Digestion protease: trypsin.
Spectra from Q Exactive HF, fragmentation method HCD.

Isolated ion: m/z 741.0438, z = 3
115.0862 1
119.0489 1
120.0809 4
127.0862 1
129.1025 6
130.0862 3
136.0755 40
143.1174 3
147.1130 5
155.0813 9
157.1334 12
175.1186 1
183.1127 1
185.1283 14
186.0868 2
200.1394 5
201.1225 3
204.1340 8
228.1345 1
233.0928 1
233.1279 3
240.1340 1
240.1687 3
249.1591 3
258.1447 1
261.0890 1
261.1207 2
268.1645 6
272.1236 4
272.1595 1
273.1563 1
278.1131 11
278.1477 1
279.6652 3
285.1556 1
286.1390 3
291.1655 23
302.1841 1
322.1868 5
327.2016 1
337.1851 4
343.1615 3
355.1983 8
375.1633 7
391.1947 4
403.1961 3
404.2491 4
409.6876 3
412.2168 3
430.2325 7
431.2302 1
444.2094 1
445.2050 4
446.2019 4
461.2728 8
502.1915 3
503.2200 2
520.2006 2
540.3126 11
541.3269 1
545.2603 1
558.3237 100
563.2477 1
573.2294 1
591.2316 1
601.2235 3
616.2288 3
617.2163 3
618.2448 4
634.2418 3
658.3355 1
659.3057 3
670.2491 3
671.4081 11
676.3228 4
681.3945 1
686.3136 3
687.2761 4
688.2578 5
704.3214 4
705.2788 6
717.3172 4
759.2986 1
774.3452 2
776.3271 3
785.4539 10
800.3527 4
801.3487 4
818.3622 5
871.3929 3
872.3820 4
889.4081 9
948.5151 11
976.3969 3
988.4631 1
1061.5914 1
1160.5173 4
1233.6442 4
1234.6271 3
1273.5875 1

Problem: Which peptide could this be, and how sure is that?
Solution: IASN[Deamidated]GPYNAVGDLYNIPGLSGK (firm, 98%)

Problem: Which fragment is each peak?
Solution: int GP-CO (127.0862) | y1-H2O (129.1025) | y1-NH3 (130.0862) | immonium Y (136.0755) | y1 (147.1130) | int GP (155.0813) | a2 (157.1334) | int LS-H2O (183.1127) | b2 (185.1283) | int NA (186.0868) | int NI-CO (200.1394) | int LS (201.1225) | y2 (204.1340) | int NI (228.1345) | int PY-CO (233.1279) | int GLS-H2O (240.1340) | int GLS (258.1447) | int PY (261.1207) | int IPG (268.1645) | int VGD (272.1236) | b3 (272.1595) | y3-H2O (273.1563) | int YN (278.1131) | y6^2 (279.6652) | int NAV (285.1556) | int GDL (286.1390) | y3 (291.1655) | y7-H2O^2 (327.2016) | int AVGD (343.1615) | int PGLS (355.1983) | int PYN (375.1633) | int LYN (391.1947) | y4 (404.2491) | int PGLSG (412.2168) | b5 (444.2094) | int PYNA (446.2019) | y5 (461.2728) | y6-H2O (540.3126) | y6 (558.3237) | y13-NH3^2 (658.3355) | y7 (671.4081) | b7-H2O (686.3136) | b7 (704.3214) | y8 (785.4539) | b8-H2O (800.3527) | b8-NH3 (801.3487) | b8 (818.3622) | b9-H2O (871.3929) | b9-NH3 (872.3820) | b9 (889.4081) | y9 (948.5151) | b10 (988.4631) | y10 (1061.5914) | b12 (1160.5173) | y12 (1233.6442) | b13 (1273.5875)